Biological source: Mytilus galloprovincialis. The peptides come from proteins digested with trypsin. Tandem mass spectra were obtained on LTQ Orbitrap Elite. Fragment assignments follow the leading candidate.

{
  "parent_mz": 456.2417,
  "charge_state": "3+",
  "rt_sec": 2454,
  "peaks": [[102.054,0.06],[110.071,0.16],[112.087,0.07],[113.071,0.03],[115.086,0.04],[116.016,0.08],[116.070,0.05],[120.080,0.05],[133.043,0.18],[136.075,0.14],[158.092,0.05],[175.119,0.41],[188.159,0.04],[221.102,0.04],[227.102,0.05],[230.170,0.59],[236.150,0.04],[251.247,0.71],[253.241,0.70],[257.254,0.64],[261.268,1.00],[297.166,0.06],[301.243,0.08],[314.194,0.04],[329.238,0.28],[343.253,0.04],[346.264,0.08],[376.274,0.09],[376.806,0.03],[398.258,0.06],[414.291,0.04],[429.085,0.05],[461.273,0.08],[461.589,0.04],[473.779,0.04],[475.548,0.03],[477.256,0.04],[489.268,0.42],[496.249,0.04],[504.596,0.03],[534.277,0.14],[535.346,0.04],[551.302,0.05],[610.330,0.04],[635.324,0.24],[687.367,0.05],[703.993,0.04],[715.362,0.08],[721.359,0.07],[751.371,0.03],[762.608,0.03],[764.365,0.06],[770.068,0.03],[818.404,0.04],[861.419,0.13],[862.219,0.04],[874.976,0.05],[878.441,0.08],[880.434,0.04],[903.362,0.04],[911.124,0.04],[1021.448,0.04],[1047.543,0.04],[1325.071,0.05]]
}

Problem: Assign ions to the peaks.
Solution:
y1 +R: 175.119
y4 +GYR: 551.302
y7 +PET: 878.441
b1 +(tmt)-V: 329.238
b2 +C(cam): 489.268
b4 +PE: 715.362
y1-NH3: 158.092
y2-NH3: 314.194
y3-NH3: 477.256
y4-NH3: 534.277
y5-NH3: 635.324
y6-NH3: 764.365
y7-NH3: 861.419
y8-NH3: 1021.448
a1: 301.243
a2: 461.273
a4: 687.367
imm(E): 102.054
imm(R-NH3): 112.087
imm(C(cam)): 133.043
imm(Y): 136.075
tag ion: 230.170

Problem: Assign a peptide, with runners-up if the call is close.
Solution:
#1 (tmt)-VC(cam)PETGYRR (prob. 99%)

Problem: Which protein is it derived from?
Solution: Uncharacterized protein (MGAL_10B029697, A0A8B6GZK4), residues 318 to 326.

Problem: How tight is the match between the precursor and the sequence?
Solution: Theoretical m/z 456.2415; mass error +0.5 ppm.